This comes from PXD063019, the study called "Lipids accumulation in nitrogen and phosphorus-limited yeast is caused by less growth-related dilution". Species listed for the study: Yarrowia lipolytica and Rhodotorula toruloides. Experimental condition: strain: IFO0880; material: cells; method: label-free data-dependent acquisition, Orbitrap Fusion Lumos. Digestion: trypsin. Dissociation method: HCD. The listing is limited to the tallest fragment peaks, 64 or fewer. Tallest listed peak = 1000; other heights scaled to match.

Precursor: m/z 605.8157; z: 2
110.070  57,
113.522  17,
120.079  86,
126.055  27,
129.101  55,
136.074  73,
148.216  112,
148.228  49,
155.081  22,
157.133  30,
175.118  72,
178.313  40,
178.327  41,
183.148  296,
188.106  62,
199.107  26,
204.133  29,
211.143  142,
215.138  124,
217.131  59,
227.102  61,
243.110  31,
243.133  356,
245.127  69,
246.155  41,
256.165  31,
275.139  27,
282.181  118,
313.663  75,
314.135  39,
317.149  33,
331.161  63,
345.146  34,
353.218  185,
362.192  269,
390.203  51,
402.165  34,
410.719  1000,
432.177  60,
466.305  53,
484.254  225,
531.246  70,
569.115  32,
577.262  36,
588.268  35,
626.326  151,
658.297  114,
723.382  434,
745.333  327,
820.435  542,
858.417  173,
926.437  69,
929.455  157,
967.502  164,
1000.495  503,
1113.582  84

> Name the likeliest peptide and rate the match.
PIAAISPAC(nem)SR
Confidence in the match: 98%
Could also be: none

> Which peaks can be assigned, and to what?
175.118 (y1+); 183.148 (a2+); 211.143 (b2+); 245.127 (y2-NH3+); 256.165 (IAA internal); 282.181 (b3+); 353.218 (b4+); 466.305 (b5+); 658.297 (y5+); 745.333 (y6+); 858.417 (y7+); 929.455 (y8+); 1000.495 (y9+); 1113.582 (y10+)
Apparently also in the isolation window: IEFPPPGPEAR/2 at m/z 605.32, with 243.133 (b2+); 246.155 (y2+); 390.203 (b3+); 626.326 (y6+); 723.382 (y7+); 820.435 (y8+); 967.502 (y9+)